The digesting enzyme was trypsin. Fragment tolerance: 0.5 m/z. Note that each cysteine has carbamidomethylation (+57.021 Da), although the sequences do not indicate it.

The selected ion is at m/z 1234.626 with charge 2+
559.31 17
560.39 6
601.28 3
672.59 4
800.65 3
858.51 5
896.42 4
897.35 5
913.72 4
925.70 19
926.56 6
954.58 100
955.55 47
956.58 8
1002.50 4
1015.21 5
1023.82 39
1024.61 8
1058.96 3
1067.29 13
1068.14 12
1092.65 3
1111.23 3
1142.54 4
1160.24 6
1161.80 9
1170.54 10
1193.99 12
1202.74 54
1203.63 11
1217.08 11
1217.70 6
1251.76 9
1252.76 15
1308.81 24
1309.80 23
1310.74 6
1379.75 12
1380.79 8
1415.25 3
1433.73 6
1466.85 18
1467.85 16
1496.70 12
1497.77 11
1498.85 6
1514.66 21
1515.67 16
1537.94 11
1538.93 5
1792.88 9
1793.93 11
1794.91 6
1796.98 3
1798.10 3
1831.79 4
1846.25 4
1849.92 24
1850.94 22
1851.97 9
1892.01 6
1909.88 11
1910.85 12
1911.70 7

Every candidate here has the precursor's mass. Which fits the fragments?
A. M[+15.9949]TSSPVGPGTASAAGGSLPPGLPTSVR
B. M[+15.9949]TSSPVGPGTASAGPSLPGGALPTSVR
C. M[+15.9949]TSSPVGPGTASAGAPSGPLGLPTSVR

The answer is M[+15.9949]TSSPVGPGTASAGPSLPGGALPTSVR, option B.

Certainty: very high
Matched peaks:
559.31: y5
560.39: y5 isotope
601.28: b6-H2O
672.59: y6
800.65: y8
925.70: y21²⁺
954.58: y10
955.55: y10 isotope
1002.50: b11
1023.82: y23²⁺
1067.29: y24²⁺
1142.54: b13-H2O
1217.70: b14
1251.76: y13
1308.81: y14
1309.80: y14 isotope
1379.75: y15
1380.79: y15 isotope
1466.85: y16
1467.85: y16 isotope
1496.70: b17-H2O
1497.77: b17-H2O isotope
1514.66: b17
1515.67: b17 isotope
1537.94: y17
1538.93: y17 isotope
1792.88: y20
1793.93: y20 isotope
1796.98: b21
1798.10: b21 isotope
1849.92: y21
1850.94: y21 isotope
1892.01: b22-H2O
1909.88: b22
1910.85: b22 isotope